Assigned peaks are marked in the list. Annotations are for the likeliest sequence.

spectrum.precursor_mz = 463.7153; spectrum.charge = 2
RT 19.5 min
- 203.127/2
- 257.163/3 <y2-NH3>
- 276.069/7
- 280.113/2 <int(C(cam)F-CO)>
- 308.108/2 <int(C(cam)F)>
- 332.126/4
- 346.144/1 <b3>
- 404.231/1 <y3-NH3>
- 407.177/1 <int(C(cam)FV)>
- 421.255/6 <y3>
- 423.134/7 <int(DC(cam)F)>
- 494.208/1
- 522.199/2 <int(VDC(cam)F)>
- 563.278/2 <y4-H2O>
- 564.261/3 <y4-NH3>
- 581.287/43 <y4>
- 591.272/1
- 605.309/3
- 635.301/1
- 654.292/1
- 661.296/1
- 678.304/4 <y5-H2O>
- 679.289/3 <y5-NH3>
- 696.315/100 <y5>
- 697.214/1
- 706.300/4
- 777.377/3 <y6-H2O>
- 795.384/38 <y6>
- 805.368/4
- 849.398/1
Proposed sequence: MVDC(cam)FVR (99%)
Modifications: carbamidomethylation on C4 | Calculated mass: 925.4150 Da | Mass error: +1.1 ppm | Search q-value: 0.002 | Observed mass: 925.416 Da | Residues whose order the peaks leave open: F5-R7

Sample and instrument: Cleaved with trypsin. Spectra from timsTOF Pro.